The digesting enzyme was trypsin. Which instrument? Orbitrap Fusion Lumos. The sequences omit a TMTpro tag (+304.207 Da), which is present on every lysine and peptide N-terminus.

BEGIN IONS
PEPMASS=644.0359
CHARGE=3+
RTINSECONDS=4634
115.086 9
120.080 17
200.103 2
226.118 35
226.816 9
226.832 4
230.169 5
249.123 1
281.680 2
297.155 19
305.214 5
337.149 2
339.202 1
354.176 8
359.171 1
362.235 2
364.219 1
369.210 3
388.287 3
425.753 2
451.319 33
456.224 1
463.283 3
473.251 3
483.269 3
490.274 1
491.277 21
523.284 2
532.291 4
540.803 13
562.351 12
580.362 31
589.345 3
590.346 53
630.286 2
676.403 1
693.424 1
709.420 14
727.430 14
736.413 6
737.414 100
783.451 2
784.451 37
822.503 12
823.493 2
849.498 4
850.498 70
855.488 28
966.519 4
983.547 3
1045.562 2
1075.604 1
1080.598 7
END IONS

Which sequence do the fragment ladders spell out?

Precursor (3+) at m/z 644.0359: neutral mass 1929.086 Da.

The y ions, taken from the C-terminus, build up from water plus a proton (19.018):
y1 451.319: +432.301 = K(+304.21)
y2 580.362: +129.043 = E
y3 727.430: +147.068 = F
y4 784.451: +57.021 = G
y5 855.488: +71.037 = A
y6 983.547: +128.059 = Q
y7 1080.598: +97.051 = P
The gap from the last y ion to the whole peptide (MH+) is 849.50, which corresponds to a gap, not read here

From the N-terminus, the b series, with one proton (1.007) as its origin:
b1 362.235: +361.228 = G with the terminal +304.21
b2 491.277: +129.042 = E
b3 590.346: +99.069 = V
b4 737.414: +147.068 = F
b5 850.498: +113.084 = L/I
b7 1075.604: +225.106 = a gap (could be P + Q, in either order)

The peptide that matches is GEVFLPQAGFEK, with a calculated mass of 1929.086 Da. Caveat: nothing in these steps tells L from I.

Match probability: 99%
Peak identities:
- immonium F, 120.080
- int. QA, 200.103
- int. PQ, 226.118
- y2-H2O++, 281.680
- int. PQA, 297.155
- cleaved tag, 305.214
- int. LPQ, 339.202
- int. PQAG, 354.176
- b1, 362.235
- y3++, 364.219
- y1, 451.319
- a2, 463.283
- y6-H2O++, 483.269
- b2, 491.277
- y7-NH3++, 532.291
- y7++, 540.803
- a3, 562.351
- y2, 580.362
- b3, 590.346
- int. PQAGFE, 630.286
- y3-H2O, 709.420
- y3, 727.430
- b4, 737.414
- y4, 784.451
- a5, 822.503
- b5, 850.498
- y5, 855.488
- y6-NH3, 966.519
- y6, 983.547
- b7, 1075.604
- y7, 1080.598